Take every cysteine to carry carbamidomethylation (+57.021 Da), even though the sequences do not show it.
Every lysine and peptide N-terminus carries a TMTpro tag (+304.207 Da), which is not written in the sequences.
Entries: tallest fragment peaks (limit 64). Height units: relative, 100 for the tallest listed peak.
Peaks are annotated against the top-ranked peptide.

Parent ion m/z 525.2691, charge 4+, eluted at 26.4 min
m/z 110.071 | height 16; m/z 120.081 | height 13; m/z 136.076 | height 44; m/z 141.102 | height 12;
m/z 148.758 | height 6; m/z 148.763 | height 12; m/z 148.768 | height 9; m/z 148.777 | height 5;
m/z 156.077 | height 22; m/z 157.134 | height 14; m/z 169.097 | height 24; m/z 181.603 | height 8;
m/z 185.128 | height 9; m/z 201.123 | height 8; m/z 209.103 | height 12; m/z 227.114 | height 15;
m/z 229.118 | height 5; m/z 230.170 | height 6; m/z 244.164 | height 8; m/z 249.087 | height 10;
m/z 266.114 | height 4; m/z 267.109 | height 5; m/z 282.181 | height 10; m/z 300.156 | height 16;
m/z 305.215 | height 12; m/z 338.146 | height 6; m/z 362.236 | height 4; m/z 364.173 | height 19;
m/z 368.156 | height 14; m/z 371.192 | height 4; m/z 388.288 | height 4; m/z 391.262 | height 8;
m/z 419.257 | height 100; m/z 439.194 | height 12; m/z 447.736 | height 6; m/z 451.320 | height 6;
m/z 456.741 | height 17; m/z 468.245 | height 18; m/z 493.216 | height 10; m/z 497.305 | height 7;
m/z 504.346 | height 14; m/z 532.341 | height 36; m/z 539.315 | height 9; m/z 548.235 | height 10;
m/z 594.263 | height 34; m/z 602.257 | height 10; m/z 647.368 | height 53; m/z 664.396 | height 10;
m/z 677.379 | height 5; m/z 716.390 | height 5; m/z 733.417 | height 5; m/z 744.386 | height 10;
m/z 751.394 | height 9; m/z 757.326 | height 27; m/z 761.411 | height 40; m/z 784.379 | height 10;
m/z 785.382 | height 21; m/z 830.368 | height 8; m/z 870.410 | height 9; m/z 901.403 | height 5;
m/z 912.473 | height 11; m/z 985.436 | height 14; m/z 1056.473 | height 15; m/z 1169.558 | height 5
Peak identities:
156.08	y1 +H
227.11	y2 +A
364.17	y3 +H
493.22	y4 +E
594.26	y5 +T
757.33	y6 +Y
870.41	y7 +I
985.44	y8 +D
1056.47	y9 +A
1169.56	y10 +I
419.26	b1 +N
532.34	b2 +I
647.37	b3 +D
761.41	b4 +N
209.10	y2-18
744.39	b4-17
912.47	b6-17
391.26	a1
504.35	a2
733.42	a4
141.10	PA-28 internal
157.13	AI-28 internal
169.10	PA internal
185.13	AI internal
201.12	ID-28 internal
229.12	ID internal
267.11	EH internal
282.18	PAI internal
300.16	IAD internal
338.15	EHA internal
368.16	TEH internal
371.19	AIAD internal
439.19	TEHA internal
468.25	PAIAD internal
110.07	immonium H
136.08	immonium Y
305.22	tag ion
Peptide call: NIDNPAIADIYTEHAH [99%]
Mods: only the fixed ones; Calculated monoisotopic mass: 2097.0452 Da; Precursor mass error: +1.0 ppm; Bond coverage: 14 of 15; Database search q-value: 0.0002; Specificity: one end was not made by the enzyme; Stretches of unproven order: P5-A6

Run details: This one is from Mus musculus. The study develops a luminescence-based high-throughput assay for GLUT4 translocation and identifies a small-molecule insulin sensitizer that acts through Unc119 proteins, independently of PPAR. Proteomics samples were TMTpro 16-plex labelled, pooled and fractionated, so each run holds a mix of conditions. Sample conditions: multiplex: pooled TMTpro-16plex channels of mixed experimental conditions. For digestion, trypsin was used. The instrument in this experiment was Orbitrap Eclipse; ions were fragmented by HCD.